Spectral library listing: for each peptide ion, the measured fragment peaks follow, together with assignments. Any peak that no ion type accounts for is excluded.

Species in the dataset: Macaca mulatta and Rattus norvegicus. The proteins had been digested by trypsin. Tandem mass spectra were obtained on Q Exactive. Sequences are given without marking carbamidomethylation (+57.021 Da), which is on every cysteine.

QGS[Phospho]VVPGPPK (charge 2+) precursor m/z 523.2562
[
84.045 (19%) [Q-NH3 immonium]
84.081 (42%) [K-NH3 immonium]
101.071 (24%) [a1]
129.102 (60%) [y1-H2O]
130.086 (15%) [y1-NH3]
147.112 (17%) [y1]
244.165 (23%) [y2]
341.218 (36%) [y3]
398.240 (13%) [y4]
495.292 (100%) [y5]
594.359 (13%) [y6]
]
Match probability: 0.99